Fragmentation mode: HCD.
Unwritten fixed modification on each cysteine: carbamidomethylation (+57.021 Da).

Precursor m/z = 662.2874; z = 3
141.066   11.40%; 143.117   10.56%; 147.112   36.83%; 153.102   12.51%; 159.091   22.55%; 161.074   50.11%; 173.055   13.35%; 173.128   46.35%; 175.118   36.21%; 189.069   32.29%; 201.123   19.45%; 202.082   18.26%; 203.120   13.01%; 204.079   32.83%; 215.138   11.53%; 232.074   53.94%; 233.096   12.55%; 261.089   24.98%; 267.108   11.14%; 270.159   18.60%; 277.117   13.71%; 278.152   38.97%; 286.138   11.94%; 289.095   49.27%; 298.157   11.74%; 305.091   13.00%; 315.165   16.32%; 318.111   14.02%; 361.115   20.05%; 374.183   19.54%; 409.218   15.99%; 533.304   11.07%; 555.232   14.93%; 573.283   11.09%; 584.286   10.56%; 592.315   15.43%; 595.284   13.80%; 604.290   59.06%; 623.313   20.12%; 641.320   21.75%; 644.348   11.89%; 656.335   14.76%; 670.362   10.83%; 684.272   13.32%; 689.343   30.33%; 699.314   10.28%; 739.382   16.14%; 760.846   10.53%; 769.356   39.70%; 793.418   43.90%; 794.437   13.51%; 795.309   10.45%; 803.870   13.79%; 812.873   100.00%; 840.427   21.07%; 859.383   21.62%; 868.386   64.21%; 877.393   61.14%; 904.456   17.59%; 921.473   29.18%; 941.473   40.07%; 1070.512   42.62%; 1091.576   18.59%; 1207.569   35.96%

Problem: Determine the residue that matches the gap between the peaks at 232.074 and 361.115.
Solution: A residue mass of 129.043, that of glutamate (E), matches the observed gap of 129.041.

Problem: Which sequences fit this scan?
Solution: [+43.0058]-GMESCGIHETTFNSIMK 99%

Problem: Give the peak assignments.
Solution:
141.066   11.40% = ?; 143.117   10.56% = ?; 147.112   36.83% = y1; 153.102   12.51% = ?; 159.091   22.55% = ?; 161.074   50.11% = ?; 173.055   13.35% = ?; 173.128   46.35% = int(SI-CO); 175.118   36.21% = ?; 189.069   32.29% = ?; 201.123   19.45% = int(SI); 202.082   18.26% = int(NS); 203.120   13.01% = ?; 204.079   32.83% = a2; 215.138   11.53% = ?; 232.074   53.94% = b2; 233.096   12.55% = int(ME-CO); 261.089   24.98% = int(ME); 267.108   11.14% = int(HE); 270.159   18.60% = ?; 277.117   13.71% = ?; 278.152   38.97% = y2; 286.138   11.94% = ?; 289.095   49.27% = ?; 298.157   11.74% = ?; 305.091   13.00% = int(SCG); 315.165   16.32% = int(NSI); 318.111   14.02% = ?; 361.115   20.05% = b3; 374.183   19.54% = ?; 409.218   15.99% = ?; 533.304   11.07% = ?; 555.232   14.93% = ?; 573.283   11.09% = ?; 584.286   10.56% = ?; 592.315   15.43% = y5; 595.284   13.80% = y10-H2O++; 604.290   59.06% = y10++; 623.313   20.12% = ?; 641.320   21.75% = ?; 644.348   11.89% = ?; 656.335   14.76% = ?; 670.362   10.83% = ?; 684.272   13.32% = ?; 689.343   30.33% = y12++; 699.314   10.28% = ?; 739.382   16.14% = y6; 760.846   10.53% = y13-NH3++; 769.356   39.70% = y13++; 793.418   43.90% = ?; 794.437   13.51% = ?; 795.309   10.45% = ?; 803.870   13.79% = y14-H2O++; 812.873   100.00% = y14++; 840.427   21.07% = y7; 859.383   21.62% = ?; 868.386   64.21% = y15-H2O++; 877.393   61.14% = y15++; 904.456   17.59% = ?; 921.473   29.18% = ?; 941.473   40.07% = y8; 1070.512   42.62% = y9; 1091.576   18.59% = ?; 1207.569   35.96% = y10

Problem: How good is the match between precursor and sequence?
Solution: m/z calculated: 662.2902. Resulting error: -4.3 ppm.

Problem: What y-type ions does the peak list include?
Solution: y1, y2, y5, y6, y7, y8, y9, y10, y12, y13, y14 and y15.